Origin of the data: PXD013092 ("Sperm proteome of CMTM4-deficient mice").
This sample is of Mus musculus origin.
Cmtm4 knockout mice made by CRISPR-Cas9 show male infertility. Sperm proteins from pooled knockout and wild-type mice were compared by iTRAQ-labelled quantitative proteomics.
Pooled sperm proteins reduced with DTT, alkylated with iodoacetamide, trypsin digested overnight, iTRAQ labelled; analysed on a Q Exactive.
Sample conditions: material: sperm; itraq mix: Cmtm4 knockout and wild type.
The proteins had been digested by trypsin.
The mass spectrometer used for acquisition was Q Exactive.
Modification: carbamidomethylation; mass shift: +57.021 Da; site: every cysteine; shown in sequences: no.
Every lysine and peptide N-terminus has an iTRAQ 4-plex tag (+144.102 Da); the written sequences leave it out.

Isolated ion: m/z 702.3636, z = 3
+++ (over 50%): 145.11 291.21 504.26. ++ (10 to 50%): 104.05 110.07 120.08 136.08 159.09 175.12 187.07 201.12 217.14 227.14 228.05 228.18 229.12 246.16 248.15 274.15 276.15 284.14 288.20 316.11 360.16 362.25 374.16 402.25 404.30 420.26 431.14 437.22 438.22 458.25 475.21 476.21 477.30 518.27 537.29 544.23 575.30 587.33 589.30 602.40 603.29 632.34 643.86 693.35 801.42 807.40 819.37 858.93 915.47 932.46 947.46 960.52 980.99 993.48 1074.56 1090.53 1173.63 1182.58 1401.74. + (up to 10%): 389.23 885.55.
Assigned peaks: y1+ +K = 291.21 | y2+ +E = 420.26 | y4+ +PD = 632.34 | y7+ +TAR = 960.52 | y8+ +N = 1074.56 | y9+ +V = 1173.63 | y9++ = 587.33 | y10++ +I = 643.86 | y11+ +D = 1401.74 | y13++ +AE = 801.42 | y14++ +D = 858.93 | y15++ +L = 915.47 | b1+ +M = 276.15 | b2+ +L = 389.23 | b3+ +D = 504.26 | b4+ +A = 575.30 | b6+ +ED = 819.37 | b7+ +I = 932.46 | y2-H2O+ = 402.25 | a1+ = 248.15 | DA internal = 187.07 | LD-CO internal = 201.12 | LD internal = 229.12 | DAE internal = 316.11 | DAED internal = 431.14 | M immonium = 104.05 | intact tag = 145.11
First choice: MLDAEDIVNTARPDEK, high
Explained intensity: 54%
Bonds covered: 12 of 15
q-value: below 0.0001
Protein match: Alpha-actinin-4 (Actn4, P57780)
Location: 241-256
Taxon: Mus musculus